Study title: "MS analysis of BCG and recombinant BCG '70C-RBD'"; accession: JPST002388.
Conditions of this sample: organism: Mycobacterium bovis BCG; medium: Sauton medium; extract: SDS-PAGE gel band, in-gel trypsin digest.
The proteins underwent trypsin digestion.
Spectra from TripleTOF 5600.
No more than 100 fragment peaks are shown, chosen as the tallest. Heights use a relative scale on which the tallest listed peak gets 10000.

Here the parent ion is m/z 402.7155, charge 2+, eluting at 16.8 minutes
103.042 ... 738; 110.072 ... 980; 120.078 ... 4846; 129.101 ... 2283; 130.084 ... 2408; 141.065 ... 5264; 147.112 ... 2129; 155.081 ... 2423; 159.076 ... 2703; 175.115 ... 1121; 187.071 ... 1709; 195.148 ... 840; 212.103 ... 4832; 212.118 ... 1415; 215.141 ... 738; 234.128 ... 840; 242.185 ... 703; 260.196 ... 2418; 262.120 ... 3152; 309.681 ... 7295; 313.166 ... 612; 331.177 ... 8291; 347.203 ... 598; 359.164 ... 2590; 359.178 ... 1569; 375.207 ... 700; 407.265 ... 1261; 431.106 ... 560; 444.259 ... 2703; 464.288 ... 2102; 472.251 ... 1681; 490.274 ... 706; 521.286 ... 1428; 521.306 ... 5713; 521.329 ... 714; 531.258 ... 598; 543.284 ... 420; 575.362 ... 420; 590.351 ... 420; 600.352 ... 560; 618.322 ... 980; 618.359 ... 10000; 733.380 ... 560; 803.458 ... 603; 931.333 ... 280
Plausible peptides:
* ADPGGFLK: high, 99%
Mods: none | Chemical formula: C37H57N9O11 | Monoisotopic mass: 803.4178 Da | Matched intensity: 61% | Bond coverage: 7 of 7 | Precursor neutral mass: 803.416 Da
Peak assignments:
618.359: y6
309.681: y6++
521.306: y5
120.078: imm(F)
212.103: int PGG
262.120: int GGF
159.076: a2
155.081: int PG
260.196: y2
130.084: y1-NH3
129.101: y1-H2O
147.112: y1
464.288: y4
187.071: b2
472.251: int PGGFL
407.265: y3
242.185: y2-H2O
733.380: y7